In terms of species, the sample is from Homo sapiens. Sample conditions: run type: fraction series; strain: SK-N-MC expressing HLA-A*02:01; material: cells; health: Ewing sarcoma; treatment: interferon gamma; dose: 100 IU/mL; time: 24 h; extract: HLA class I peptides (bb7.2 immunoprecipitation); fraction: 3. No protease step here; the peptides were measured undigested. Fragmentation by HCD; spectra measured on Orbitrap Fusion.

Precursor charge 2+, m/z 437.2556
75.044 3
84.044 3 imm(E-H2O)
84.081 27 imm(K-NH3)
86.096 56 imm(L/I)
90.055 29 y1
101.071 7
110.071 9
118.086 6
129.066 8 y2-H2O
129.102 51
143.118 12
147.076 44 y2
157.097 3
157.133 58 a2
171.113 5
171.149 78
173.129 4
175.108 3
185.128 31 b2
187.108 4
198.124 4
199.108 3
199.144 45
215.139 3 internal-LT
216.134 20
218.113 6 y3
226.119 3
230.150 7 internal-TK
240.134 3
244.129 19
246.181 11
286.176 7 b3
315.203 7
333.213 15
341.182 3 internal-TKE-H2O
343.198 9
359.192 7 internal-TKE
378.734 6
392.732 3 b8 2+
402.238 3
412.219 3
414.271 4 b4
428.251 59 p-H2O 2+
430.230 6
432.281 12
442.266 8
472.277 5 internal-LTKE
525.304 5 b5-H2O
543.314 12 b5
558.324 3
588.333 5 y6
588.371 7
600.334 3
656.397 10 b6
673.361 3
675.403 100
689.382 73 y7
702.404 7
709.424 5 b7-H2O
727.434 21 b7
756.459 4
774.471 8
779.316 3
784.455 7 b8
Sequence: ALTKELAGA (99%)
Modified residues: none | Molecular formula: C38H68N10O13 | Calculated monoisotopic mass: 872.4967 Da | Error: -0.1 ppm | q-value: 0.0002 | Protein: Coiled-coil domain-containing protein 102A (CCDC102A, Q96A19)
Apparently also in the isolation window: VVSGVVSKV (2+), giving y1 118.086, b2 199.144, y2 246.181, y3 333.213, b4 343.198, y4 432.281, b5 442.266, y6 588.371, y7 675.403, b8 756.459, y8 774.471